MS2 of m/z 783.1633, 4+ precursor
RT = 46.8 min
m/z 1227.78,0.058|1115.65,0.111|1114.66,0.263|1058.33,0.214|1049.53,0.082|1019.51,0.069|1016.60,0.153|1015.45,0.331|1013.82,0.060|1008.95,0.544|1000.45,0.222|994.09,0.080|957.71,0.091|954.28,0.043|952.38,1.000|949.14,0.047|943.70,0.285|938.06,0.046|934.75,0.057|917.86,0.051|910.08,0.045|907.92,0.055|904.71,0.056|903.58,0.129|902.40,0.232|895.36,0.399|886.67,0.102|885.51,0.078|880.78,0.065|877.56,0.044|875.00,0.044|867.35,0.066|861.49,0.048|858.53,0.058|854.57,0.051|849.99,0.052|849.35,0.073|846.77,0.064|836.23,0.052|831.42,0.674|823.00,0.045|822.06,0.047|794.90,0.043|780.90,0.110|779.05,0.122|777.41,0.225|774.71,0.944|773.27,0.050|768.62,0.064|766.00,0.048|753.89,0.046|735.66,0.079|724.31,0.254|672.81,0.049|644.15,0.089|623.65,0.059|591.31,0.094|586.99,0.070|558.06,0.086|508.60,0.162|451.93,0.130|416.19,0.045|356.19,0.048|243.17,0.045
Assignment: KQSGMIDAALVLNQLTC[+57.0215]NGVLEGIRIC[+57.0215]R, probability 99%
Molecular formula: C131H229N41O41S3; Monoisotopic mass: 3128.6257 Da; Precursor mass error: -0.5 ppm; Matched intensity: 61%; Backbone bonds with an ion: 10 of 27; Observed mass: 3128.624 Da
Peak labels:
m/z 1227.78,0.058 <b12>|1115.65,0.111 <unknown>|1114.66,0.263 <b11 or y19++>|1058.33,0.214 <y18++>|1049.53,0.082 <unknown>|1019.51,0.069 <unknown>|1016.60,0.153 <unknown>|1015.45,0.331 <b10>|1013.82,0.060 <unknown>|1008.95,0.544 <y17++>|1000.45,0.222 <unknown>|994.09,0.080 <unknown>|957.71,0.091 <unknown>|954.28,0.043 <unknown>|952.38,1.000 <y16++>|949.14,0.047 <unknown>|943.70,0.285 <unknown>|938.06,0.046 <unknown>|934.75,0.057 <unknown>|917.86,0.051 <unknown>|910.08,0.045 <unknown>|907.92,0.055 <unknown>|904.71,0.056 <unknown>|903.58,0.129 <unknown>|902.40,0.232 <b9>|895.36,0.399 <y15++>|886.67,0.102 <unknown>|885.51,0.078 <unknown>|880.78,0.065 <unknown>|877.56,0.044 <unknown>|875.00,0.044 <unknown>|867.35,0.066 <unknown>|861.49,0.048 <unknown>|858.53,0.058 <unknown>|854.57,0.051 <unknown>|849.99,0.052 <unknown>|849.35,0.073 <unknown>|846.77,0.064 <unknown>|836.23,0.052 <unknown>|831.42,0.674 <b8 or y14++>|823.00,0.045 <unknown>|822.06,0.047 <unknown>|794.90,0.043 <unknown>|780.90,0.110 <unknown>|779.05,0.122 <precursor-H2O++++>|777.41,0.225 <unknown>|774.71,0.944 <y6 or y13++>|773.27,0.050 <unknown>|768.62,0.064 <unknown>|766.00,0.048 <unknown>|753.89,0.046 <unknown>|735.66,0.079 <b14++>|724.31,0.254 <y12++>|672.81,0.049 <unknown>|644.15,0.089 <y11++>|623.65,0.059 <unknown>|591.31,0.094 <unknown>|586.99,0.070 <y10++>|558.06,0.086 <b11++>|508.60,0.162 <unknown>|451.93,0.130 <b9++>|416.19,0.045 <b8++>|356.19,0.048 <unknown>|243.17,0.045 <unknown>

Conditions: The sample analysed here came from Caenorhabditis elegans. Conditions of this sample: strain: N2; genotype: wild type; material: whole worms; time: young adult; extract: amyloid enrichment (water-recovered, NaCl-precipitated insoluble fraction). The protein sample was treated with trypsin for digestion. Note that the data were acquired on Orbitrap Fusion Lumos with HCD fragmentation. The fragment scans are low resolution (about ±0.5 m/z).